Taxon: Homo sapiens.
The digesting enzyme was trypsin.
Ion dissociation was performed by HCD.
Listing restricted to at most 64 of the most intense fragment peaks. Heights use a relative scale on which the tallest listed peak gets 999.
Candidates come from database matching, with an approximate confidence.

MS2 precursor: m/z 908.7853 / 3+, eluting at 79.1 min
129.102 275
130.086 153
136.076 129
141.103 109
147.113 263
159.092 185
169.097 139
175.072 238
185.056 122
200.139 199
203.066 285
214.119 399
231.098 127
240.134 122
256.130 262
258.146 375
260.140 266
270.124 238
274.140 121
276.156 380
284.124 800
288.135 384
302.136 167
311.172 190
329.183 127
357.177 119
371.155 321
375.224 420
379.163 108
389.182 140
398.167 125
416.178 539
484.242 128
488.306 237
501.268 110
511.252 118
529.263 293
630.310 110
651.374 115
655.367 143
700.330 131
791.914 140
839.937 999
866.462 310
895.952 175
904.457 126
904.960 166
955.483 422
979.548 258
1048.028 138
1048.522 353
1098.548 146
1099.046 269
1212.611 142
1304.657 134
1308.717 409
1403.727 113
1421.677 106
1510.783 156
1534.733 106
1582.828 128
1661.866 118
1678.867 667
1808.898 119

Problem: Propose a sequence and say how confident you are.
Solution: {"DSVNLTWTEPASDGGSKITNYIVEK": "99%"}

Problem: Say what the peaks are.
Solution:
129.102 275 y1-H2O
130.086 153 y1-NH3
136.076 129 imm. Y
141.103 109 int. PA-CO
147.113 263 y1
159.092 185 imm. W
169.097 139 int. PA
175.072 238 a2
185.056 122 b2-H2O
200.139 199 n/a
203.066 285 b2
214.119 399 int. VN
231.098 127 int. TE
240.134 122 n/a
256.130 262 int. PAS
258.146 375 y2-H2O
260.140 266 int. TW-CO
270.124 238 int. TW-H2O
274.140 121 a3
276.156 380 y2
284.124 800 b3-H2O
288.135 384 int. TW
302.136 167 b3
311.172 190 int. NLT-H2O
329.183 127 int. NLT
357.177 119 n/a
371.155 321 int. PASD
375.224 420 y3
379.163 108 int. TNY
389.182 140 int. TWT
398.167 125 b4-H2O
416.178 539 b4
484.242 128 n/a
488.306 237 y4
501.268 110 a5
511.252 118 b5-H2O
529.263 293 b5
630.310 110 b6
651.374 115 y5
655.367 143 n/a
700.330 131 n/a
791.914 140 n/a
839.937 999 y16²⁺
866.462 310 y7
895.952 175 y17-NH3²⁺
904.457 126 y17²⁺
904.960 166 y17²⁺ isotope
955.483 422 n/a
979.548 258 y8
1048.028 138 y19²⁺
1048.522 353 n/a
1098.548 146 y20²⁺
1099.046 269 y20²⁺ isotope
1212.611 142 n/a
1304.657 134 n/a
1308.717 409 y12
1403.727 113 n/a
1421.677 106 n/a
1510.783 156 y14
1534.733 106 n/a
1582.828 128 n/a
1661.866 118 n/a
1678.867 667 y16
1808.898 119 n/a

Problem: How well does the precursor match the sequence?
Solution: Against the calculated m/z of 908.7836, the error is +1.9 ppm.

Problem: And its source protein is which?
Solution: Titin (TTN, Q8WZ42), residues 32063 to 32087.

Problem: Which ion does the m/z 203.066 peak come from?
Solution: m/z 203.066 is labelled b2, which refers to the first 2 residues (DS), charge 1+.